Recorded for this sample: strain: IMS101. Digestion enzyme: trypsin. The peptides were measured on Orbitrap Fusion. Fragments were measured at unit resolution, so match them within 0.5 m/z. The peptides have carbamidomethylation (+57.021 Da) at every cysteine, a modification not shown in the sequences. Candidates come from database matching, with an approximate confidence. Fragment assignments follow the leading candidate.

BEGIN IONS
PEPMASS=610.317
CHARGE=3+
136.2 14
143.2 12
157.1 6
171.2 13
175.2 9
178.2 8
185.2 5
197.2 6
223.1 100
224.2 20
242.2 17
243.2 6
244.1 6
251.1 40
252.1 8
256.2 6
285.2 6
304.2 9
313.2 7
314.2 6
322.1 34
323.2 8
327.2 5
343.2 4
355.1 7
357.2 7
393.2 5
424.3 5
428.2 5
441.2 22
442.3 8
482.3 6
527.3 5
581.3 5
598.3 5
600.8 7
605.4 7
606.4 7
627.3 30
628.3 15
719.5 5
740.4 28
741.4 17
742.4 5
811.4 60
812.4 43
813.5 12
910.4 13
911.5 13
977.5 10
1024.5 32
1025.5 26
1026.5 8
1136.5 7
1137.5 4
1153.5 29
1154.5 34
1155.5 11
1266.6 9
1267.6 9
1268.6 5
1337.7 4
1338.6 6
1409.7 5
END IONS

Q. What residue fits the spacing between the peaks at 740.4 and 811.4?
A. The step is 71.0; alanine (A) has residue mass 71.0 and matches it.

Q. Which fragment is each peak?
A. [(175.2, "y1"), (304.2, "y2"), (441.2, "y3"), (627.3, "y4"), (740.4, "y5"), (811.4, "y6"), (910.4, "y7"), (1024.5, "y8"), (1153.5, "y9"), (1266.6, "y10"), (1337.7, "y11"), (251.1, "b2"), (322.1, "b3"), (157.1, "y1-H2O"), (424.3, "y3-NH3"), (1136.5, "y9-NH3"), (223.1, "a2"), (393.2, "a4"), (136.2, "imm(Y)"), (442.3, "y3 13C"), (628.3, "y4 13C"), (741.4, "y5 13C"), (1137.5, "y9-NH3 13C")]

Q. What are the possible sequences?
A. SYAVAALENVALWHER (almost certain)